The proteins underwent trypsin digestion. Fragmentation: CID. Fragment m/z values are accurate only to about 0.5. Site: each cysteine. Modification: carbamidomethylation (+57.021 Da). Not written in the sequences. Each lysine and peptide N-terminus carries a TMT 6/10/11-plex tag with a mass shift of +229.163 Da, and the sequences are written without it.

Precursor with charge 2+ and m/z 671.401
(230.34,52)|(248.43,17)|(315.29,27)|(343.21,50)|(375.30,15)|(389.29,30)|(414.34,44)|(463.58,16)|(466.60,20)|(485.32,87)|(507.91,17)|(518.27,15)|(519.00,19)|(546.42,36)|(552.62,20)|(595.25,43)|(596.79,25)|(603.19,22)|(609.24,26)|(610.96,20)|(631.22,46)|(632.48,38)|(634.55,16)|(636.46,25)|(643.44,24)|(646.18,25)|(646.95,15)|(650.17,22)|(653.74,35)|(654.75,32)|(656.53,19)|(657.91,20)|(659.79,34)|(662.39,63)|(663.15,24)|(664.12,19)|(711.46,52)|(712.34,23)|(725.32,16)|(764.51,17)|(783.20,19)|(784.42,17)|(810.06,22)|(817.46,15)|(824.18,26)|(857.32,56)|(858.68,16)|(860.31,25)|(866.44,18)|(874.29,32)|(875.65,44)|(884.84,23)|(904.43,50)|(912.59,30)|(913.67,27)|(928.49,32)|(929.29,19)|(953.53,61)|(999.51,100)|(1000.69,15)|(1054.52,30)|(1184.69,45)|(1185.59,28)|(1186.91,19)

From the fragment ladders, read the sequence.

Converting the precursor at m/z 671.401 (2+) to neutral mass gives 1340.787 Da.

Series: y; read from: C-terminus; start: water plus a proton (19.018):
y? 389.29: +370.27 = a gap, left open
y? 518.27: +128.98 = E
y? 631.22: +112.95 = L/I
y? 857.32: +226.10 = possibly E + P, or L/I + L/I (order not shown)
y? 928.49: +71.17 = A
y? 999.51: +71.02 = A
Whole peptide (MH+) minus the last y ion: 342.28 = L/I with the terminal +229.16

b series, reading in from the N-terminus, initial value a proton (1.007):
b1 343.21: +342.20 = L/I with the terminal +229.16
b2 414.34: +71.13 = A
b3 485.32: +70.98 = A
b5 711.46: +226.14 = possibly E + P, or L/I + L/I (order not shown)
b7 953.53: +242.07 = possibly E + L/I, or N + Q (order not shown)
b8 1054.52: +100.99 = T
Step from the final b ion to the whole peptide (MH+ - H2O): 269.26 = possibly L/I + R (order not shown)

From these steps alone: LAA<226.14>LET<269.26>. L stands for leucine or isoleucine, which have the same mass.

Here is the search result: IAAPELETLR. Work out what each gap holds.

- PE: calculated 226.095, observed 226.14
- LR: calculated 269.185, observed 269.26
Total: 1340.787 Da calculated, 1340.787 Da from the precursor.

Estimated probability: 0.99
Explained peaks: y3 +TLR = 389.29; y4 +E = 518.27; y5 +L = 631.22; y7 +PE = 857.32; y8 +A = 928.49; y9 +A = 999.51; b1 +I = 343.21; b2 +A = 414.34; b3 +A = 485.32; b5 +PE = 711.46; b7 +LE = 953.53; b8 +T = 1054.52; a1 = 315.29; precursor-H2O(2+) = 662.39; b5 M+1 = 712.34; y9 M+1 = 1000.69